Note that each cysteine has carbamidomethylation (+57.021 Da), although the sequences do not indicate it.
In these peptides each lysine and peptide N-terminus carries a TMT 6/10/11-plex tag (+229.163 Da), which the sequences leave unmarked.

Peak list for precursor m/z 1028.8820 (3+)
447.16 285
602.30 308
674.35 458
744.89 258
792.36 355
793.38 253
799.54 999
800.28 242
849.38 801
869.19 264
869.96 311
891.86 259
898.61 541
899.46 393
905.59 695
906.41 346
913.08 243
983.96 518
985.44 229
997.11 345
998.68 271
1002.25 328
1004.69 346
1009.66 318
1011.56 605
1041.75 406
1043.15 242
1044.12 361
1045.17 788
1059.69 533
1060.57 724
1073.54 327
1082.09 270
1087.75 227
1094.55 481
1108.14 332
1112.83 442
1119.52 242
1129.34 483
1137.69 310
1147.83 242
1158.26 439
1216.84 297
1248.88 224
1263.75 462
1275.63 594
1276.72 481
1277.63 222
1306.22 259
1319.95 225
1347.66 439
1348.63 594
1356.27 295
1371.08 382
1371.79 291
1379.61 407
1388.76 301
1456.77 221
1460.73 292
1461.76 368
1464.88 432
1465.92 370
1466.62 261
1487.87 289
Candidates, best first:
1. VFNTTPDDLDLHVIYDVSHNIAK (confidence 0.99)
Mods: only the fixed ones
Intensity explained: 40%
Bond coverage: 13 of 22
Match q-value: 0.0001
Protein match: RNA-splicing ligase RtcB homolog (RTCB, Q9Y3I0)
Observed mass: 3083.624 Da
Order taken from the database: V1-T5, P6-D7, L9-D10, D16-V17, N20-I21, A22-K23
Annotation:
| m/z | ion |
|---|---|
| 447.16 | y2 |
| 674.35 | y4 |
| 898.61 | y6 |
| 1112.83 | y8 |
| 1275.63 | y9 |
| 1388.76 | y10 |
| 1487.87 | y11 |
| 744.89 | y11++ |
| 869.96 | y13++ |
| 983.96 | y15++ |
| 792.36 | b5 |
| 1004.69 | b7 |
| 1119.52 | b8 |
| 1347.66 | b10 |
| 1460.73 | b11 |
| 799.54 | b12++ |
| 849.38 | b13++ |
| 905.59 | b14++ |
| 1137.69 | b18++ |
| 1319.95 | b21++ |
| 1371.79 | y10-NH3 |
| 899.46 | y6 iso1 |
| 1276.72 | y9 iso1 |

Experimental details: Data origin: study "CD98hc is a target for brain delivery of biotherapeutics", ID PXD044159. The material is from Homo sapiens. Proteolysis was carried out with trypsin. Mass spectrometer Orbitrap Fusion, fragmentation CID. Fragment m/z values are accurate only to about 0.5.